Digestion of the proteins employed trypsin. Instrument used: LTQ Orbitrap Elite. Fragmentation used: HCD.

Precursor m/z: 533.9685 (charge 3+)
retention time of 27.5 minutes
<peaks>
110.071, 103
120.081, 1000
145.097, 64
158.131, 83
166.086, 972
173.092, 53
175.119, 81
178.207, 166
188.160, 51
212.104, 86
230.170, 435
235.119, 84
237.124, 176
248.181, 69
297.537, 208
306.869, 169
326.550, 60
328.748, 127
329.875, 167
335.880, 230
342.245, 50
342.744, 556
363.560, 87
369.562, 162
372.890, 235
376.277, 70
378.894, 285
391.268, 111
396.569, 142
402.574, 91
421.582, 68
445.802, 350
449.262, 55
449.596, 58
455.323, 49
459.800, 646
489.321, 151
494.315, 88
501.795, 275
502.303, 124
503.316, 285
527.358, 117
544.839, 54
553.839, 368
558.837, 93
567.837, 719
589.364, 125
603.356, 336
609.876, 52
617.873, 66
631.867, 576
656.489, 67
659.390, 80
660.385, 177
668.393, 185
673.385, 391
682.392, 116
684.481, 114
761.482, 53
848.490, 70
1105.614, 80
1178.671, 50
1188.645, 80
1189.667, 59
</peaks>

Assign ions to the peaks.
166.086: y1 +F, 237.124: y2 +A, 684.481: b2 +[TMT6plex]-PK[TMT6plex], 342.744: b2(2+), 391.268: b3(2+) +P, 459.800: b4(2+) +H, 503.316: b5(2+) +S, 567.837: b6(2+) +E, 603.356: b7(2+) +A, 631.867: b8(2+) +G, 682.392: b9(2+) +T, 494.315: b5-18(2+), 558.837: b6-18(2+), 673.385: b9-18(2+), 656.489: a2, 145.097: int(TA-28), 173.092: int(TA), 235.119: int(PH), 110.071: imm. H, 120.081: imm. F, 230.170: tag ion

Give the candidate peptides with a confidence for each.
[TMT6plex]-PK[TMT6plex]PHSEAGTAF
Certainty: almost certain, 99%

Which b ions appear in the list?
b2, b3, b4, b5, b6, b7, b8 and b9.

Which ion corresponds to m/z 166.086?
Ion y1 is the peak at m/z 166.086: the last residue (F), charge 1+.

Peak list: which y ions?
y1 and y2.

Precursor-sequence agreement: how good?
m/z (calc) = 533.9680; error = +0.9 ppm.